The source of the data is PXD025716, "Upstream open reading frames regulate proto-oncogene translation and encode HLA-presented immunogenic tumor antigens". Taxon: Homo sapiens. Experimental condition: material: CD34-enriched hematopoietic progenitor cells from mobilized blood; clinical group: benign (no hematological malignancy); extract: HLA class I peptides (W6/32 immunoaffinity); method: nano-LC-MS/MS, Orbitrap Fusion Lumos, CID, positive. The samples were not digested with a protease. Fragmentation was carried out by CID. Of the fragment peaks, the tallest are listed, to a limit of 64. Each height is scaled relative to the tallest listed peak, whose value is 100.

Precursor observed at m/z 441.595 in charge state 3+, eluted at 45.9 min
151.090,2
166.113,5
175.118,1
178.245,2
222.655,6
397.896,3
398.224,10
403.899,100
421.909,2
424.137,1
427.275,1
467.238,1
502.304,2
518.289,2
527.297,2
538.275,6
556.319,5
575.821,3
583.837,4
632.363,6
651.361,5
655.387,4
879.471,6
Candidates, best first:
- RYFALVERRL | 99%
Modifications: none | Calculated monoisotopic mass: 1321.7619 Da | Backbone bonds with an ion: 7 of 9 | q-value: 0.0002 | Organism: Homo sapiens | Order taken from the database: V6-E7, R9-L10
Labelled peaks: 538.275 [b4+], 222.655 [y3++], 879.471 [b7+], 556.319 [y4-NH3+], 651.361 [b5+], 583.837 [y9++], 655.387 [y5-NH3+], 502.304 [y8++], 518.289 [b8++], 427.275 [y3-NH3+], 467.238 [b3+]